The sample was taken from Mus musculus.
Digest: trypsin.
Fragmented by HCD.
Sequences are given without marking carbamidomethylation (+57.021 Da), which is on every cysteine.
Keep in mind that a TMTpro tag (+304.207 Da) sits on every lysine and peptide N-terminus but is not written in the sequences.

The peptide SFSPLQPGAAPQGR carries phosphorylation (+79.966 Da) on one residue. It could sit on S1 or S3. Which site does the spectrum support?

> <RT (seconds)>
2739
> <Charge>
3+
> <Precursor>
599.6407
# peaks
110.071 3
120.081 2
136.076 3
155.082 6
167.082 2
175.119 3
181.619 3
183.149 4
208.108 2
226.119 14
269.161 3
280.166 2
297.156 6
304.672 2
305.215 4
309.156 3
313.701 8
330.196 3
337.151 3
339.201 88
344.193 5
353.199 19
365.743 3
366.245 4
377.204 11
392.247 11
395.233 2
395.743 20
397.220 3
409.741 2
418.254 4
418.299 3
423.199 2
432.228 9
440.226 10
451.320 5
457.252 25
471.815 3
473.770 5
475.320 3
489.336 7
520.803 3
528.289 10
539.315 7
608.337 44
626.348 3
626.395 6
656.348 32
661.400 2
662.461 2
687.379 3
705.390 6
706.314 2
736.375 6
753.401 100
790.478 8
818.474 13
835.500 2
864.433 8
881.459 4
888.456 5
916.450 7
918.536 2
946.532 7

b1 at 392.247 and b2 at 539.315 can be matched with the modification on S3, but not with it on S1. S3 carries the modification: SFS(+79.97)PLQPGAAPQGR.

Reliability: 99%
Identified fragments: 120.081 [Imm-F]; 155.082 [internal PG]; 175.119 [y1]; 226.119 [internal QP]; 297.156 [internal APQ]; 305.215 [whole tag]; 339.201 [internal PLQ]; 377.204 [y8(2+)]; 392.247 [b1]; 440.226 [y4-NH3]; 457.252 [y4]; 528.289 [y5]; 539.315 [b2]; 608.337 [b3-H3PO4]; 656.348 [y7]; 705.390 [b4-H3PO4]; 706.314 [b3]; 736.375 [y8-NH3]; 753.401 [y8]; 818.474 [b5-H3PO4]; 864.433 [y9-NH3]; 881.459 [y9]; 888.456 [a5]; 916.450 [b5]; 946.532 [b6-H3PO4]